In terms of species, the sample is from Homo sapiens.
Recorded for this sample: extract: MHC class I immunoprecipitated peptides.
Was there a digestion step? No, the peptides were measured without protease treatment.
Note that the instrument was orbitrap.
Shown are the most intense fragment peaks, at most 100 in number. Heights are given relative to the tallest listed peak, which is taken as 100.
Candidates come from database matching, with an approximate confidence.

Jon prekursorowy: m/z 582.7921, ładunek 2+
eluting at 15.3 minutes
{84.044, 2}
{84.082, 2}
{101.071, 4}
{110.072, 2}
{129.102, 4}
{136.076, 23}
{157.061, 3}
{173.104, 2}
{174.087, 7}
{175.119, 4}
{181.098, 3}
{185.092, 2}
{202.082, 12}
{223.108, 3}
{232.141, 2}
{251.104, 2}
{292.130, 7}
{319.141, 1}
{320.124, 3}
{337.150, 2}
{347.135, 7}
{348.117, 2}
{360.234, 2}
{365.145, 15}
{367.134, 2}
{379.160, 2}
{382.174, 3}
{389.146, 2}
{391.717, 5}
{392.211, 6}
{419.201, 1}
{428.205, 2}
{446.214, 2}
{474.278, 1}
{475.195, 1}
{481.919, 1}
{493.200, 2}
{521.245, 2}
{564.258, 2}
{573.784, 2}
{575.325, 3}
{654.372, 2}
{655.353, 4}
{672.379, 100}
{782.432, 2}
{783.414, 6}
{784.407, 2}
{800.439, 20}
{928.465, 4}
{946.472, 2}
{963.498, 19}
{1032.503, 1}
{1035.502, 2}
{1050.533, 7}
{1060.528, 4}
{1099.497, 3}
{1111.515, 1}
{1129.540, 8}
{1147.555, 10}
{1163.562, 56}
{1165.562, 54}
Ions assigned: 175.12 y1 +R | 232.14 y2 +G | 360.23 y3 +K | 474.28 y4 +N | 575.33 y5 +T | 672.38 y6 +P | 800.44 y7 +Q | 963.50 y8 +Y | 1050.53 y9 +S | 202.08 b2 +NS | 365.15 b3 +Y | 493.20 b4 +Q | 654.37 y6-H2O | 655.35 y6-NH3 | 782.43 y7-H2O | 783.41 y7-NH3 | 391.72 y7-H2O^2 | 392.21 y7-NH3^2 | 946.47 y8-NH3 | 347.14 b3-H2O | 348.12 b3-NH3 | 475.20 b4-H2O | 174.09 a2 | 337.15 a3 | 573.78 precursor-H2O^2 | 223.11 int(SY-CO) | 251.10 int(SY) | 292.13 int(YQ) | 379.16 int(SYQ) | 84.04 imm(Q-NH3) | 84.08 imm(K-NH3) | 101.07 imm(Q) | 136.08 imm(Y)
Peptide call: NSYQPTNKGR - 99%
Elemental formula: C48H77N17O17
Calculated mass: 1163.5683 Da
Intensity explained: 61%
Bond coverage: 9 of 9
From protein: Probable ATP-dependent RNA helicase DDX46 (DDX46, Q7L014)
Organism: Homo sapiens
Neutral mass: 1163.570 Da
Order taken from the database: none